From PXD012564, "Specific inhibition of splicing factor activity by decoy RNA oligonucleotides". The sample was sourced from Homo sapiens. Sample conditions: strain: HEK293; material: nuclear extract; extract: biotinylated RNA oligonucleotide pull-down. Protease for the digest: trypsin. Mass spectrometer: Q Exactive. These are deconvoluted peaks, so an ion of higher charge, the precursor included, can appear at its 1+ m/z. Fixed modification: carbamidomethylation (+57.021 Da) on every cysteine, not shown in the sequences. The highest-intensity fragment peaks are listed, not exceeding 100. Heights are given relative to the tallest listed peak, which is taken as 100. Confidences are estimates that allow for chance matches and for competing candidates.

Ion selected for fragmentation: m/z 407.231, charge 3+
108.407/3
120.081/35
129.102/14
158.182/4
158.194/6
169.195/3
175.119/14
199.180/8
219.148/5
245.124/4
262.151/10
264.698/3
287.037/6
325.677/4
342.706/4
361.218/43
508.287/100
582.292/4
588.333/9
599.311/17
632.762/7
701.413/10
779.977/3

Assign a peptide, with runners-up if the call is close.
* LKDQNIFVSR, 99%

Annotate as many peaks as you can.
[(120.081, "imm. F"), (175.119, "y1"), (245.124, "y2-NH3"), (262.151, "y2"), (361.218, "y3"), (508.287, "y4"), (582.292, "b5-NH3"), (599.311, "b5")]

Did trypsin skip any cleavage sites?
The number of missed sites is 1: after K2.

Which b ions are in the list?
b5.

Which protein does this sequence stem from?
RNA-binding protein 28 (RBM28, Q9NW13), residues 477 to 486.